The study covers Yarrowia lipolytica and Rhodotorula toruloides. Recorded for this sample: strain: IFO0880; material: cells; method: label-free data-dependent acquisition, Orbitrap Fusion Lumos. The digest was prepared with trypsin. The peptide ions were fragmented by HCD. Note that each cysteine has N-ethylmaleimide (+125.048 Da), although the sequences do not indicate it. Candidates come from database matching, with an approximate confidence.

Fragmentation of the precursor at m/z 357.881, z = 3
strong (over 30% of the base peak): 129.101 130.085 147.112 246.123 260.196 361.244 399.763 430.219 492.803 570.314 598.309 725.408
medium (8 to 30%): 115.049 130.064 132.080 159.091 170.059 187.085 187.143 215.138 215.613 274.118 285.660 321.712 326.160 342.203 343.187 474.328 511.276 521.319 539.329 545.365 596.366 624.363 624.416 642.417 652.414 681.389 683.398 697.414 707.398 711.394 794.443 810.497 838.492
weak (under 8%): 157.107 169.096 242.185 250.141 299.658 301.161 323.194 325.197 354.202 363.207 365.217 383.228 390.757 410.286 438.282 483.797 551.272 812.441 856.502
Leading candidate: SWRPAITLK (firm)
PTMs: none | Monoisotopic mass: 1070.6237 Da | Share of listed intensity explained: 69% | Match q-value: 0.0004 | Observed mass: 1070.621 Da | Order not shown by the fragments: none
Matched peaks:
m/z 129.101: y1-18
m/z 130.085: y1-17
m/z 147.112: y1
m/z 159.091: immonium W
m/z 169.096: internal PA
m/z 187.143: internal IT-28
m/z 215.138: internal IT
m/z 215.613: b3^2+
m/z 242.185: y2-18
m/z 246.123: a2
m/z 260.196: y2
m/z 274.118: b2
m/z 299.658: b5^2+
m/z 321.712: y6^2+
m/z 325.197: internal RPA
m/z 343.187: internal WR
m/z 361.244: y3
m/z 383.228: internal PAIT
m/z 390.757: y7-18^2+
m/z 399.763: y7^2+
m/z 430.219: b3
m/z 438.282: internal RPAI
m/z 474.328: y4
m/z 483.797: y8-18^2+
m/z 492.803: y8^2+
m/z 511.276: internal WRPA
m/z 545.365: y5
m/z 570.314: a5
m/z 598.309: b5
m/z 642.417: y6
m/z 683.398: a6
m/z 711.394: b6
m/z 812.441: b7